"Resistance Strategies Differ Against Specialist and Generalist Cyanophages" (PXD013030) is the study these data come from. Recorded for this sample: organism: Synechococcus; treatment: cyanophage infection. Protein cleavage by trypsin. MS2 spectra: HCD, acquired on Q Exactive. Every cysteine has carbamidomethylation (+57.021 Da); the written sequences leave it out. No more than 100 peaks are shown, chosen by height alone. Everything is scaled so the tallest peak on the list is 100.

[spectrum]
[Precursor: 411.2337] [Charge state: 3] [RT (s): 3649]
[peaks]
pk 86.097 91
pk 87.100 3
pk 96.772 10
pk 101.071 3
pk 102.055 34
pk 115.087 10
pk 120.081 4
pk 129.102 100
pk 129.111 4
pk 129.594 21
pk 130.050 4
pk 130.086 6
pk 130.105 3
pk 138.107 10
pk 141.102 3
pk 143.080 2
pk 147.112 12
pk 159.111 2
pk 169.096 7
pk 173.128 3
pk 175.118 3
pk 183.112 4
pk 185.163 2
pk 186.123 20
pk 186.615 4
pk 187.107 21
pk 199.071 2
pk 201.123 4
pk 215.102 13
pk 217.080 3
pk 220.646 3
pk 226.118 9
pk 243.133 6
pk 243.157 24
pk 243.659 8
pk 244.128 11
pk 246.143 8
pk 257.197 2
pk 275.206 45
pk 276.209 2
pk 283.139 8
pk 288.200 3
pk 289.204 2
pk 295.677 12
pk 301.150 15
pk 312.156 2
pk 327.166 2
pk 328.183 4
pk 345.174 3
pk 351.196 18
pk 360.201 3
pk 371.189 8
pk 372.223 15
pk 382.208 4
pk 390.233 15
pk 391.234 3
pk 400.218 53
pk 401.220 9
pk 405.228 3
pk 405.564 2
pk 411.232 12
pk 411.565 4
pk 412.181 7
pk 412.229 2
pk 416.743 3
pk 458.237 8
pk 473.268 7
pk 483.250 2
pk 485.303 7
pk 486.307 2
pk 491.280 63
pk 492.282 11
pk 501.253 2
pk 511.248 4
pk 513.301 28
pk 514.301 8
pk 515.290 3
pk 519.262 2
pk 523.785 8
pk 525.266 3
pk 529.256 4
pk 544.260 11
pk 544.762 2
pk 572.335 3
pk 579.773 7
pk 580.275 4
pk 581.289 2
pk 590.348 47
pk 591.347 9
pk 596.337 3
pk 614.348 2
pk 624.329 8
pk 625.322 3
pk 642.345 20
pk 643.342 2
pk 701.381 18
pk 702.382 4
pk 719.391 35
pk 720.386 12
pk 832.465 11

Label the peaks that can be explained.
147.11 (y1+ +K), 275.21 (y2+ +K), 138.11 (y2++), 390.23 (y3+ +D), 491.28 (y4+ +T), 246.14 (y4++), 590.35 (y5+ +V), 295.68 (y5++), 719.39 (y6+ +E), 360.20 (y6++), 832.47 (y7+ +I), 416.74 (y7++), 523.79 (y9++ +DV), 186.12 (b2+ +GK), 301.15 (b3+ +D), 400.22 (b4+ +V), 513.30 (b5+ +I), 642.35 (b6+ +E), 129.10 (y1-H2O+), 130.09 (y1-NH3+), 257.20 (y2-H2O+), 129.59 (y2-NH3++), 372.22 (y3-H2O+), 186.62 (y3-H2O++), 187.11 (y3-NH3++), 473.27 (y4-H2O+), 572.34 (y5-H2O+), 701.38 (y6-H2O+), 351.20 (y6-H2O++), 169.10 (b2-NH3+), 283.14 (b3-H2O+), 382.21 (b4-H2O+), 624.33 (b6-H2O+), 625.32 (b6-NH3+), 485.30 (a5+), 614.35 (a6+), 405.23 (precursor-H2O+++), 411.23 (precursor+++), 173.13 (int VT-CO), 183.11 (int VT-H2O), 199.07 (int TD-H2O), 201.12 (int VT), 215.10 (int DV), 217.08 (int TD), 243.13 (int IE), 244.13 (int KD), 327.17 (int TDK-H2O), 328.18 (int DVI), 345.17 (int TDK), 86.10 (imm(L/I)), 102.06 (imm(E)), 87.10 (imm(L/I) iso1), 276.21 (y2+ iso1), 391.23 (y3+ iso1), 401.22 (b4+ iso1), 405.56 (precursor-H2O+++ iso1), 411.57 (precursor+++ iso1), 486.31 (a5+ iso1), 492.28 (y4+ iso1), 514.30 (b5+ iso1), 591.35 (y5+ iso1), 702.38 (y6-H2O+ iso1)

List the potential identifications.
GKDVIEVTDKK
Confidence: 0.99

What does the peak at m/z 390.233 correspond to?
At m/z 390.233: y3+, corresponding to the last 3 residues (DKK), charge 1+.